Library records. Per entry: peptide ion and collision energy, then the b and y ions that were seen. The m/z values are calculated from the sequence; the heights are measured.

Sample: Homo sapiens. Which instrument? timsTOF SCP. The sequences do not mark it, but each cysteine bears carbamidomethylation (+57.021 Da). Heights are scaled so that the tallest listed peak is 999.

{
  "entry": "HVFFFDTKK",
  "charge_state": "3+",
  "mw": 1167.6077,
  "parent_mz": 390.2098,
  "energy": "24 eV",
  "mz": [237.135,275.208,376.255,384.203,491.282,531.271,638.351,678.340,785.419,793.367],
  "intensity": [608,596,999,679,288,474,743,256,672,647],
  "ann": ["b2","y2","y3","b3","y4","b4","y5","b5","y6","b6"]
}

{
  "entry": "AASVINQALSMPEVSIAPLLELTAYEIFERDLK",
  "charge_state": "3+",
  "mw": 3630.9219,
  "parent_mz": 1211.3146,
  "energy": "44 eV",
  "mz": [266.166,329.182,442.266,531.325,556.309,684.367,692.859,749.401,755.405,868.489,870.464,955.521,1086.561,1111.109,1183.614,1212.626,1273.691,1384.711,1626.837,1652.381],
  "intensity": [570,669,867,545,495,396,999,801,809,768,190,371,826,719,537,842,388,528,74,759],
  "ann": ["y4^2","b4","b5","y4","b6","b7","y11^2","y12^2","b8","b9","y14^2","b10","b11","y19^2","b12","y9","y22^2","y11","y13","y29^2"]
}

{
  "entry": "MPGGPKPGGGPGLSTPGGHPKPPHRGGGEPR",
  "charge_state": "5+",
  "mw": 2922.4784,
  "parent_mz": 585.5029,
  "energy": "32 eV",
  "mz": [272.172,433.223,481.749,495.745,530.276,552.287,572.279,594.323,642.850,711.379,739.890,816.927,836.408,910.967,990.483,996.020],
  "intensity": [383,185,446,309,999,267,210,255,219,210,403,290,236,565,150,170],
  "ann": ["y2","y8^2","y9^2","b12^2","y10^2","b13^2","y6","y11^2","y12^2","y13^2","y14^2","y16^2","b10","y18^2","b12","y20^2"]
}

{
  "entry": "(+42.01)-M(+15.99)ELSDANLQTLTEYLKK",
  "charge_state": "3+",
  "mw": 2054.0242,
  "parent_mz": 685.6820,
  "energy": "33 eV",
  "mz": [319.096,388.292,432.180,447.768,519.212,551.355,680.398,768.917,781.445,812.433,868.975,894.529,933.496,995.577,1123.636,1236.720],
  "intensity": [296,367,479,708,417,264,340,264,278,546,264,90,999,287,412,255],
  "ann": ["b2","y3","b3","y7^2","b4","y4","y5","y13^2","y6","y14^2","y15^2","y7","y16^2","y8","y9","y10"]
}

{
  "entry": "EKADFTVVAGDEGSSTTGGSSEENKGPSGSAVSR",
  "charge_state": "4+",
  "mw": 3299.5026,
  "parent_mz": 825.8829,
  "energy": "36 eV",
  "mz": [329.182,380.701,396.200,409.212,444.209,445.735,473.259,530.281,576.310,591.277,631.799,659.323,663.342,692.325,702.839,703.825,746.355,760.395,774.866,791.393,803.377,817.416,848.389,853.901,876.900,890.462,904.424,947.940,948.927,961.499,991.456,1019.967,1084.489,1262.590,1522.190],
  "intensity": [539,999,660,605,377,283,960,727,422,616,621,583,422,266,439,511,477,261,633,266,649,372,311,682,344,389,222,666,50,194,250,377,366,444,50],
  "ann": ["b3","y8^2","b7^2","y9^2","b4","b8^2","y10^2","y11^2","y6","b5","b12^2","y13^2","y7","b6","y14^2","b14^2","y15^2","y8","y16^2","b7","y17^2","y9","b17^2","y18^2","b18^2","b8","y19^2","y20^2","b20^2","b9","y21^2","y22^2","y23^2","b12","y32^2"]
}

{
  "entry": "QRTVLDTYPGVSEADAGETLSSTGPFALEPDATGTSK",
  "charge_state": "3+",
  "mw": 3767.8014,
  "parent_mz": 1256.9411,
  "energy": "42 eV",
  "mz": [598.367,776.378,852.415,905.421,977.505,1018.505,1319.622],
  "intensity": [294,410,999,508,518,490,80],
  "ann": ["b5","y8","b16^2","y9","b8","y10","y27^2"]
}

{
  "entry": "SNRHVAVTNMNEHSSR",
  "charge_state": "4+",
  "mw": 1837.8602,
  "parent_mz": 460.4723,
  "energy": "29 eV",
  "mz": [297.659,358.183,430.688,495.242,587.767,594.311,665.348,729.327,764.416,876.421,1075.458],
  "intensity": [195,719,880,999,364,754,508,466,178,796,626],
  "ann": ["b5^2","b3","y7^2","b4","y10^2","b5","b6","y6","b7","y15^2","y9"]
}

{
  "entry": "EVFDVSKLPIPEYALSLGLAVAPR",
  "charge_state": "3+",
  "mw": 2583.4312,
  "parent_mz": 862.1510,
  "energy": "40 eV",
  "mz": [272.172,343.209,442.277,508.277,513.314,590.282,626.398,683.420,728.912,794.917,796.504,851.459,883.536,918.493,998.086,1128.630],
  "intensity": [548,451,858,80,557,902,999,407,875,654,831,354,645,557,645,557],
  "ann": ["y2","y3","y4","b9^2","y5","b5","y6","y7","y14^2","b14^2","y8","b15^2","y9","b8","y19^2","b10"]
}

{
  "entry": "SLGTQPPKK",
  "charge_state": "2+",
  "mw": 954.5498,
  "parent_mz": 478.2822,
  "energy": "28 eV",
  "mz": [258.145,275.208,372.261,469.313,487.251,597.372,681.357,698.420,755.441,809.452,868.525],
  "intensity": [413,333,343,513,313,143,363,503,999,280,276],
  "ann": ["b3","y2","y3","y4","b5","y5","b7","y6","y7","b8","y8"]
}

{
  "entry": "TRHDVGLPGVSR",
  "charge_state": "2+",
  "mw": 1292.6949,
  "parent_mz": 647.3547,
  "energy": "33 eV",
  "mz": [418.241,510.242,515.294,609.310,685.399,779.416,784.468,899.495,1032.558,1036.553],
  "intensity": [737,888,777,999,636,212,666,787,848,535],
  "ann": ["y4","b4","y5","b5","y7","b7","y8","y9","b10","y10"]
}

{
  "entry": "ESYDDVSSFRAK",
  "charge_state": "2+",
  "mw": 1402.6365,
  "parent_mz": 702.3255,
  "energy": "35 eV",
  "mz": [217.082,495.172,521.319,608.352,610.199,695.383,709.268,794.452,909.479,1024.506],
  "intensity": [597,342,412,666,310,999,217,328,439,402],
  "ann": ["b2","b4","y4","y5","b5","y6","b6","y7","y8","y9"]
}

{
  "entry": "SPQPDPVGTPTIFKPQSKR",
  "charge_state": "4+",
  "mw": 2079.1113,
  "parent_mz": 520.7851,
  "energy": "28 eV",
  "mz": [372.230,390.246,445.764,502.306,525.230,552.830,601.356,615.357,622.283,680.391,721.352,743.452,778.373,778.451,879.421,890.521],
  "intensity": [894,383,849,856,646,834,999,646,548,436,804,511,804,616,368,368],
  "ann": ["y6^2","y3","y7^2","y8^2","b5","y9^2","y10^2","y5","b6","y12^2","b7","y6","b8","y14^2","b9","y7"]
}

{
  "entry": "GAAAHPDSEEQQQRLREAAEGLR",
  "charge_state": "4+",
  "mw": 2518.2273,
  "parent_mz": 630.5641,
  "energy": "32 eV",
  "mz": [408.199,505.252,616.341,649.868,713.897,745.384,836.353,1093.454,1231.610],
  "intensity": [999,475,292,700,646,445,299,566,158],
  "ann": ["b5","b6","y6","y11^2","y12^2","y7","b9","b11","y22^2"]
}

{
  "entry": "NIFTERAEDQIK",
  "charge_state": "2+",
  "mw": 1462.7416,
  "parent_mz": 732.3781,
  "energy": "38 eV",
  "mz": [260.197,375.203,388.255,476.250,503.282,632.325,761.394,832.431,859.463,961.474,988.506,1076.501,1089.553,1204.559,1317.643],
  "intensity": [461,884,730,634,749,720,86,999,403,672,528,596,577,692,211],
  "ann": ["y2","b3","y3","b4","y4","y5","b6","b7","y7","b8","y8","b9","y9","b10","b11"]
}